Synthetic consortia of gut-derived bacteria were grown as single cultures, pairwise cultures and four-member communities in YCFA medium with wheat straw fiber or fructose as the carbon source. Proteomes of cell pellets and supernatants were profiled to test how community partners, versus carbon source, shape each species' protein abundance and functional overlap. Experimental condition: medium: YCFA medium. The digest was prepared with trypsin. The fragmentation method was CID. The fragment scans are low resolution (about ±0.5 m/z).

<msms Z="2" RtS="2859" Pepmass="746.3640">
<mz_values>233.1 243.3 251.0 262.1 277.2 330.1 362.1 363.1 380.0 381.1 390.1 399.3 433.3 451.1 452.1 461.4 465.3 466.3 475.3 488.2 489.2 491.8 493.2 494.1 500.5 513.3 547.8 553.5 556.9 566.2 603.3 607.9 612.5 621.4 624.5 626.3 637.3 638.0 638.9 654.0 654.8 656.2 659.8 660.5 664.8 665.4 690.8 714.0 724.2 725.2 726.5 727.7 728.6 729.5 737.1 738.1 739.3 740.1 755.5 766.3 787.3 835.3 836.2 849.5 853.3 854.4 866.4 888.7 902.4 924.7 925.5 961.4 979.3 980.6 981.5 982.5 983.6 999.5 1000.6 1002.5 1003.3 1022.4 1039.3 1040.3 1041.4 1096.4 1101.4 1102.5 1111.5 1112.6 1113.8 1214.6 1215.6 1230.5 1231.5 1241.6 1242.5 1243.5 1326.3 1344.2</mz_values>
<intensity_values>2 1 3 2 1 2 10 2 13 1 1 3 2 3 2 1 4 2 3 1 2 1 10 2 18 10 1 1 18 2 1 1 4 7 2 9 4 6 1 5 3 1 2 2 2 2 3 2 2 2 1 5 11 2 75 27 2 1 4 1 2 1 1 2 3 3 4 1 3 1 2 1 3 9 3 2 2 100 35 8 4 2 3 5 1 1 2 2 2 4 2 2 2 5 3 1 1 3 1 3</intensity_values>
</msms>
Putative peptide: YSELPFEINHSR, 0.99
PTMs: none
Elemental formula: C67H98N18O21
Theoretical neutral mass: 1490.7154 Da
Mass error: -1.3 ppm
Share of listed intensity explained: 63%
Bond coverage: 9 of 11
Source protein: Aspartate--tRNA ligase (aspS, A0A1M6BWM7)
Protein positions: 106-117
Protein's organism: Butyrivibrio fibrisolvens
Neutral mass: 1490.713 Da
Residues whose order the peaks leave open: F6-E7, S11-R12
Peak annotations: 262.1 is y2; 399.3 is y3; 513.3 is y4; 626.3 is y5; 902.4 is y7; 999.5 is y8; 500.5 is y8^2+; 1112.6 is y9; 556.9 is y9^2+; 621.4 is y10^2+; 664.8 is y11^2+; 251.0 is b2; 380.0 is b3; 493.2 is b4; 866.4 is b7; 1230.5 is b10; 362.1 is b3-18; 475.3 is b4-18; 465.3 is a4; 737.1 is prec-18^2+; 363.1 is b3-18 isotope; 494.1 is b4 isotope; 1000.6 is y8 isotope; 1113.8 is y9 isotope; 1231.5 is b10 isotope